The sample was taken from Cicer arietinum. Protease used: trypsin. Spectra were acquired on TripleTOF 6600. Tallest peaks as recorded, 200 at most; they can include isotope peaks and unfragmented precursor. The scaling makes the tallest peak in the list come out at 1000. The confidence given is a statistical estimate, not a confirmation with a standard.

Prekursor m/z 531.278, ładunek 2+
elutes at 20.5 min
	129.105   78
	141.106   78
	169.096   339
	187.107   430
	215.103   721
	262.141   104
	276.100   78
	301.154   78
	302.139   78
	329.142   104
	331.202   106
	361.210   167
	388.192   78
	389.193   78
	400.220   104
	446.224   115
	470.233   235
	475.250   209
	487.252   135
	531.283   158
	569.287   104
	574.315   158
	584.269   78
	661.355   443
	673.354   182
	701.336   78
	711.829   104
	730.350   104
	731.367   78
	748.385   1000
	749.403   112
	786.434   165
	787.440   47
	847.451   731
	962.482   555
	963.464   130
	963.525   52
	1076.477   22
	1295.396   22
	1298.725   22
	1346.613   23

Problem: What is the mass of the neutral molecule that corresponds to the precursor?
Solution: The expression (m/z − 1.00728) × 2 evaluates to 1060.541 Da.

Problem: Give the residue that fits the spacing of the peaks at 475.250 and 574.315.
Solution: Observed difference: 99.065. Matching residue: valine (V). Residue mass: 99.068.

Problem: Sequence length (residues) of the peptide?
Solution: Residues: 10.

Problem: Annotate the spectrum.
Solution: y2 +DK at 262.14, y3 +V at 361.21, y4 +N at 475.25, y5 +V at 574.32, y6 +S at 661.36, y7 +S at 748.39, y8 +V at 847.45, y9 +D at 962.48, b2 +VD at 215.10, b7 at 701.34, y7-NH3 at 731.37, b5-H2O at 470.23, b6-H2O at 569.29, a2 at 187.11, a7 at 673.35, precursor^2 at 531.28, internal SVNV at 400.22

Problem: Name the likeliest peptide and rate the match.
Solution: VDVSSVNVDK
Match confidence: 99%

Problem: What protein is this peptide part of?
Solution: 60S ribosomal protein L6-2-like isoform X1 (LOC101493226, A0A1S3E8Z3), residues 146 to 155.

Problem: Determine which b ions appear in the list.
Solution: b2 and b7.

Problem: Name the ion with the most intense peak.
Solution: m/z 748.385: y7, the last 7 residues (SSVNVDK), charge 1+.

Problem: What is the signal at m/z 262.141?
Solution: The peak at m/z 262.141 is y2: the last 2 residues (DK), charge 1+.